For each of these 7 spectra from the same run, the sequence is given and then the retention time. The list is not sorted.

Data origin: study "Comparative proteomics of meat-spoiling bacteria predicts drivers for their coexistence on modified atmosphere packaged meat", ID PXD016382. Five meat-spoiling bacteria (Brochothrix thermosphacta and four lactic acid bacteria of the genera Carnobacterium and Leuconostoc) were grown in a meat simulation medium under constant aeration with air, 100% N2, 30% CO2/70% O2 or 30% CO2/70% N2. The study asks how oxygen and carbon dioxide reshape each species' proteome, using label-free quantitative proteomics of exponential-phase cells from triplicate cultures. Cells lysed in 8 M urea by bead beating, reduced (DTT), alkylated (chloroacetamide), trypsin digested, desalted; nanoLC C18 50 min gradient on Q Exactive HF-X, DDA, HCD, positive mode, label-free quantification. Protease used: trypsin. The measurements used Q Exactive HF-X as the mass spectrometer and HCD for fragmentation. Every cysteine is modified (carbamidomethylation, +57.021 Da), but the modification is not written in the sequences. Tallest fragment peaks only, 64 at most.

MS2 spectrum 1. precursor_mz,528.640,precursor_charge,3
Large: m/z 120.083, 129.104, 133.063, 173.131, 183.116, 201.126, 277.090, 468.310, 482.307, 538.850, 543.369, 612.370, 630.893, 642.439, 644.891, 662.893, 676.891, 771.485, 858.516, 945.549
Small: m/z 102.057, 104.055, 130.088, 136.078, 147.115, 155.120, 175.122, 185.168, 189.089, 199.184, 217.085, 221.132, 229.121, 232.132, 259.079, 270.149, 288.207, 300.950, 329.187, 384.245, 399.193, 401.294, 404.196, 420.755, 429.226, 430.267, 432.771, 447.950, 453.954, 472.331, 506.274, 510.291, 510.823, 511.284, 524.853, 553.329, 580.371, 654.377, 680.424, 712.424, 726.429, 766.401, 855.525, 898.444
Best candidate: RRPMILPVIM(+15.99)EVN (almost certain)
Peak annotations:
538.850	b9 2+
482.307	b8 2+
676.891	b11 2+
133.063	y1
612.370	b10 2+
102.057	imm E
432.771	b7 2+
232.132	y2
726.429	b12 2+
384.245	b6 2+
104.055	imm M
tR = 50.9 min

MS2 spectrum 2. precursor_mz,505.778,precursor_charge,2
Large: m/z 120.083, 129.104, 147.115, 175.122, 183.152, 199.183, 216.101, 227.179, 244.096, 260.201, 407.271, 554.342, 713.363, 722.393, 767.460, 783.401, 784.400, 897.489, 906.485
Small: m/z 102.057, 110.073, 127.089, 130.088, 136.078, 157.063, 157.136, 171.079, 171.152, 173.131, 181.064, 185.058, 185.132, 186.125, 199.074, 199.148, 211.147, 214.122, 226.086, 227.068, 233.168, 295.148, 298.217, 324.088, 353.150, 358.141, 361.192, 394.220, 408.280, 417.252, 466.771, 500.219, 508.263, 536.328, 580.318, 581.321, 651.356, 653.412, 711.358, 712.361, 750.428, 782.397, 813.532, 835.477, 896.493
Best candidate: NENVFFIK (almost certain)
Peak annotations:
147.115	y1
216.101	a2
554.342	y4
120.083	imm F
407.271	y3
767.460	y6
260.201	y2
244.096	b2
129.104	y1-H2O
130.088	y1-NH3
226.086	b2-H2O
361.192	internal NVF
102.057	imm E
653.412	y5
536.328	y4-H2O
896.493	y7
227.068	b2-NH3
358.141	b3
508.263	internal NVFF
394.220	internal VFF
750.428	y6-NH3
Probably co-isolated: LLAMYLER, 2+, precursor 504.79. Ions: y1 175.122, b2 227.179, b3 298.217, y3 417.252, y4 580.318, y5 711.358, y6 782.397
tR = 50.2 min

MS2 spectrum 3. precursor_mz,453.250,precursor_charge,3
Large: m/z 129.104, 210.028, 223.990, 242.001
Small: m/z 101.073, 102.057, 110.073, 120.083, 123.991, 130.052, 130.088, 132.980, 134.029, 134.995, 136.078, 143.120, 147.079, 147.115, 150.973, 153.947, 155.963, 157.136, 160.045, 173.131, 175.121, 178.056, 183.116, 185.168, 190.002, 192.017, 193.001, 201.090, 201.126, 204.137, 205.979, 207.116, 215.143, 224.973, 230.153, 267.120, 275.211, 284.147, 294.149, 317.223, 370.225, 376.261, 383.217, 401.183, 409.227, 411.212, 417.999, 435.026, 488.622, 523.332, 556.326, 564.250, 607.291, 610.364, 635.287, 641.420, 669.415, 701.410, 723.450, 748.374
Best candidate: RDEYALSFTKK (almost certain)
Peak annotations:
129.104	y1-H2O
635.287	b5
610.364	y5
564.250	b4
136.078	imm Y
147.115	y1
401.183	b3
120.083	imm F
130.088	y1-NH3
607.291	a5
723.450	y6
523.332	y4
376.261	y3
748.374	b6
275.211	y2
102.057	imm E
Probably co-isolated: RVNVSIHTAKPGMVIGK, 4+, precursor 452.52. Ions: y2 204.137, y3 317.223, b3 370.225, b5 556.326, b6 669.415, y7 701.410
tR = 35.2 min

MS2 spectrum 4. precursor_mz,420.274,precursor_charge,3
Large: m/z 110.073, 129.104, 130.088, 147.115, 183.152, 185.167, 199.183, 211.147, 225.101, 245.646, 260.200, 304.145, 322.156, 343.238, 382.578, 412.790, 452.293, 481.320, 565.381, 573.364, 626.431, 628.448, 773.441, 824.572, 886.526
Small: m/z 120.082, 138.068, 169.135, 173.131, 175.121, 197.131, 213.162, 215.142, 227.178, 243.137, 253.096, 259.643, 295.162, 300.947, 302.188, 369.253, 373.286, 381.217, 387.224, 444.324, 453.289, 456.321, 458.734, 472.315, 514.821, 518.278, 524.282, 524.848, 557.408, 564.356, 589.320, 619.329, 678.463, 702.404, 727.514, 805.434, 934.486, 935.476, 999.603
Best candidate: IPSHPVALAILK (almost certain)
Peak annotations:
824.572	y8
110.073	imm H
573.364	y11 2+
147.115	y1
304.145	internal PSH-H2O
183.152	a2
481.320	y9 2+
322.156	internal PSH
129.104	y1-H2O
260.200	y2
225.101	internal SH
628.448	y6
130.088	y1-NH3
565.381	internal PVALAI
886.526	b9
199.183	internal IL-CO
211.147	b2
382.578	y11 3+
452.293	internal PVALA
412.790	y8 2+
169.135	internal PV-CO
444.324	y4
518.278	internal PSHPV
197.131	internal PV
227.178	internal IL
727.514	y7
557.408	y5
702.404	b7
369.253	internal ALAI
564.356	y11-H2O 2+
589.320	internal PSHPVA
373.286	y3
tR = 47.8 min

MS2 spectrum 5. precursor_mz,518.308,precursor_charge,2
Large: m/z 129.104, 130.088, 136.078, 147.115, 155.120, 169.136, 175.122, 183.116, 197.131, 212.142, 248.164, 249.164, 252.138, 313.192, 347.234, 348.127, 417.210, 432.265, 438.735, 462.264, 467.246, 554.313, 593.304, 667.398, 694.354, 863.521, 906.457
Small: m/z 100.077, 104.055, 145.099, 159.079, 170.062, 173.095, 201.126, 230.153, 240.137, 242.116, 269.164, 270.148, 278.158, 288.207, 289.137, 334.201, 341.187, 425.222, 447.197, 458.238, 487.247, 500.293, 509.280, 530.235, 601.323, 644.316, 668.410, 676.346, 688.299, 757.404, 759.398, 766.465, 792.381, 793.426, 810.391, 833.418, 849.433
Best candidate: ATPVIHELR (almost certain)
Peak annotations:
432.265	y7 2+
667.398	y5
863.521	y7
554.313	y4
252.138	b3-H2O
175.122	y1
145.099	a2
288.207	y2
766.465	y6
270.148	b3
334.201	y5 2+
173.095	b2
Probably co-isolated: KGPMTEIMK, 2+, precursor 517.78. Ions: y1 147.115, y2 278.158, b6 644.316, b7 757.404, y7 849.433, y8 906.457
tR = 34.0 min

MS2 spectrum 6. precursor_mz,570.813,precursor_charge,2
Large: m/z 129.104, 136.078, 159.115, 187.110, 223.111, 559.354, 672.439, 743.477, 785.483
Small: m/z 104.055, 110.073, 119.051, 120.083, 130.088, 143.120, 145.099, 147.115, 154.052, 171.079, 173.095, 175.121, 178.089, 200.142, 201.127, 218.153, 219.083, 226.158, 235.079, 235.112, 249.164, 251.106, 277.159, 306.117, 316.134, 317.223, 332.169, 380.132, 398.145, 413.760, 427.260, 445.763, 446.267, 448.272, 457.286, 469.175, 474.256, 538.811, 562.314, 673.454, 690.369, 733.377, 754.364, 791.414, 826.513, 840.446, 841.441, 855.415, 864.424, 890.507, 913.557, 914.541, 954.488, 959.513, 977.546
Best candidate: YSM(+15.99)ALLEVAK (almost certain)
Peak annotations:
136.078	imm Y
743.477	y7
223.111	a2
129.104	y1-H2O
559.354	y5
672.439	y6
218.153	y2
446.267	y4
317.223	y3
890.507	y8
977.546	y9
147.115	y1
413.760	y8-CH4SO 2+
251.106	b2
826.513	y8-CH4SO
235.079	internal SM(+15.99)
130.088	y1-NH3
306.117	internal SM(+15.99)A
201.127	y2-NH3
538.811	p-CH4SO 2+
104.055	imm M
380.132	b3-H2O
398.145	b3
427.260	internal ALLE
332.169	internal M(+15.99)AL
445.763	y8 2+
200.142	y2-H2O
219.083	internal M(+15.99)A
tR = 44.4 min

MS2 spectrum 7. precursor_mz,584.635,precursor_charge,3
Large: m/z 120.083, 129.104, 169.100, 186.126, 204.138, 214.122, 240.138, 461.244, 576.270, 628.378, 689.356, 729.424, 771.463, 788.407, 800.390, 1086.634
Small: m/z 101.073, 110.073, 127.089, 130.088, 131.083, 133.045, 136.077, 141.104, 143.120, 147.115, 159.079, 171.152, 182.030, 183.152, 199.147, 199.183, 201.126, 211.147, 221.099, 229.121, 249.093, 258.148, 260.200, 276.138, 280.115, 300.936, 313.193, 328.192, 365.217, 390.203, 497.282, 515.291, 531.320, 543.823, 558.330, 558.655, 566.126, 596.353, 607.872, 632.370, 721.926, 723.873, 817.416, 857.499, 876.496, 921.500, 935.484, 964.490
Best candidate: GTDKLLCFQLDAGEGK (almost certain)
Peak annotations:
186.126	y2-H2O
120.083	imm F
129.104	y1-H2O
576.270	y6
689.356	y7
461.244	y5
788.407	b7
204.138	y2
628.378	b6
800.390	y8-NH3
133.045	imm C(cam)
390.203	y4
147.115	y1
515.291	b5
101.073	imm Q
130.088	y1-NH3
817.416	y8
131.083	a2
964.490	y9
159.079	b2
258.148	b5 2+
935.484	b8
497.282	b5-H2O
tR = 49.8 min